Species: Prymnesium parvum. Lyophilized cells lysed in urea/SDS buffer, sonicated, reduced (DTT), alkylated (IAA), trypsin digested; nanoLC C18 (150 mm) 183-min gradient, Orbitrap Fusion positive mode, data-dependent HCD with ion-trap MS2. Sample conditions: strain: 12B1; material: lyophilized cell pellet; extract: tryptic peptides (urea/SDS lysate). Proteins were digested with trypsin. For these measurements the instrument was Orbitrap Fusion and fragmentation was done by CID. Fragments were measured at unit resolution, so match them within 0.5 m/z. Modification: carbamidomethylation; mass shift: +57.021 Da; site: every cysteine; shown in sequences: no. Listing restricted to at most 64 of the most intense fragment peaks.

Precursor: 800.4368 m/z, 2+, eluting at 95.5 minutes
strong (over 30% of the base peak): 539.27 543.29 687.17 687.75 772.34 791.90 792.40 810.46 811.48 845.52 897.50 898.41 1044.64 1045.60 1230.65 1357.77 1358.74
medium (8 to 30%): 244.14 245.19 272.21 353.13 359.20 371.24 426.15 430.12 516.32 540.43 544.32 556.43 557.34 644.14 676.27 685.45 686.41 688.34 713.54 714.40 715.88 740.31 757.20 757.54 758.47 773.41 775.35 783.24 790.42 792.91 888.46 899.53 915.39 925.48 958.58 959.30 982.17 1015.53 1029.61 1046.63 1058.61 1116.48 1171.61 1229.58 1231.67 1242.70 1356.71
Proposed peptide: GITVNAFSPGLIADPK (99%)
Modified residues: none; Chemical formula: C73H118N18O22; Monoisotopic mass: 1598.8668 Da; Intensity explained: 31%; Cleavages seen: 10 of 15; Protein match: protochlorophyllide reductase (AB1Y20_010278, A0AB34K7H8); Protein positions: 273-288; Stretches of unproven order: G1-T3, N5-A6, G10-L11, P15-K16
Fragment assignments: y8+ at 810.46, y10+ at 1044.64, p-H2O++ at 791.90, y5+ at 543.29, y9+ at 897.50, b6-NH3+ at 539.27, b8-H2O+ or y15++ at 772.34, b7-NH3+ at 686.41, y2+ or a3+ at 244.14, y12+ at 1229.58, y3+ at 359.20, b8+ at 790.42, b3+ at 272.21, b6-NH3+ isotope at 540.43, b4+ at 371.24, b4-H2O+ at 353.13, b6+ at 556.43, b14+ at 1356.71, y7+ at 713.54, y4+ at 430.12